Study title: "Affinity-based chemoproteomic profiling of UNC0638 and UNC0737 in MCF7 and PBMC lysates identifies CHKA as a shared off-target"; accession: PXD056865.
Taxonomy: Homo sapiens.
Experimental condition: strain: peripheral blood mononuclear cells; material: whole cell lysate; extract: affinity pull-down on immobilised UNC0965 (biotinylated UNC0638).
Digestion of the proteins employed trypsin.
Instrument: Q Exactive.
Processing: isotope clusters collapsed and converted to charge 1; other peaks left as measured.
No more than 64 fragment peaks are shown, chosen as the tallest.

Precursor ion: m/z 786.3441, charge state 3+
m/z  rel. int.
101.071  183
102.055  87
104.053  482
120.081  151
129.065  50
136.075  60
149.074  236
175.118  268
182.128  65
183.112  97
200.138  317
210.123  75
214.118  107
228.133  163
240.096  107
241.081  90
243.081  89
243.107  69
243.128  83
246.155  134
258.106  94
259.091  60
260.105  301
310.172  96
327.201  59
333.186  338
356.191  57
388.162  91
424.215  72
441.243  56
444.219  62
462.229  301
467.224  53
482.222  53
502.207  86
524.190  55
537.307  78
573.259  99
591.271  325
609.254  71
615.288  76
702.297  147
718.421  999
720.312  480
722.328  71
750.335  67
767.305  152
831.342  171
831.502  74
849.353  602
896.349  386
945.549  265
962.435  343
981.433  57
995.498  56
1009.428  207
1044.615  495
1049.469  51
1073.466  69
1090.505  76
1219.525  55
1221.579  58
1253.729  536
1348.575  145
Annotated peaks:
* 175.118 = y1 +R
* 246.155 = y2 +A
* 333.186 = y3 +S
* 462.229 = y4 +E
* 591.271 = y5 +E
* 720.312 = y6 +E
* 849.353 = y7 +E
* 962.435 = y8 +L
* 1090.505 = y9 +Q
* 1219.525 = y10 +E
* 1348.575 = y11 +E
* 260.105 = b2 +MQ
* 388.162 = b3 +Q
* 502.207 = b4 +N
* 615.288 = b5 +I
* 896.349 = b7 +QE[Cation:Al]
* 1009.428 = b8 +L
* 444.219 = y4-H2O
* 573.259 = y5-H2O
* 702.297 = y6-H2O
* 831.342 = y7-H2O
* 1073.466 = y9-NH3
* 722.328 = y12-H2O 2+
* 243.081 = b2-NH3
* 981.433 = a8
* 200.138 = int NI-CO
* 228.133 = int NI
* 240.096 = int EQ-H2O
* 241.081 = int EE-H2O
* 243.107 = int QN
* 258.106 = int EQ
* 259.091 = int EE
* 356.191 = int QNI
* 524.190 = int QE[Cation:Al]LE
* 101.071 = immonium Q
* 102.055 = immonium E
* 104.053 = immonium M
Call: MQQNIQELEEQLEEEESAR plus an aluminium ion in place of three protons (+23.958 Da), site not determined
Chance of being right: 90%
Protein match: Myosin-9 (MYH9, P35579)
Protein's organism: Homo sapiens
Observed mass: 2356.010 Da